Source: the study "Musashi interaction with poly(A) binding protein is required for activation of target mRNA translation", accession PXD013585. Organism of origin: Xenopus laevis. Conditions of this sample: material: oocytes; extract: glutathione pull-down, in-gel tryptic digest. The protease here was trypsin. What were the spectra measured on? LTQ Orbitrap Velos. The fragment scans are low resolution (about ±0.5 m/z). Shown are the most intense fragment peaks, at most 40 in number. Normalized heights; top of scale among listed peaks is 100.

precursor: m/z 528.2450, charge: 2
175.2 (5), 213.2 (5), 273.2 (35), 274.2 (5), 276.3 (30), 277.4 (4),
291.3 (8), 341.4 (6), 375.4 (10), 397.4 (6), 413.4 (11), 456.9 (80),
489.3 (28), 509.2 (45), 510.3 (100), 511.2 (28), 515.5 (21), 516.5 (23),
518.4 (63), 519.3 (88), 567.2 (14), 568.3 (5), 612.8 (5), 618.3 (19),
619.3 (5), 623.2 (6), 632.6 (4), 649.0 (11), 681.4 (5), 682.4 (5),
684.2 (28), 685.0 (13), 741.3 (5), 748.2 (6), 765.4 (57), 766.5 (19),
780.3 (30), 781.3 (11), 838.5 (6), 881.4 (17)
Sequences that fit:
#1 M[Oxidation]QIEDFTR: 55%
Fragment matches: parent-H2O^2+ at 519.3 | b4 at 518.4 | y2 or b2 at 276.3 | b6 or y6 at 780.3 | b7 at 881.4 | y1 at 175.2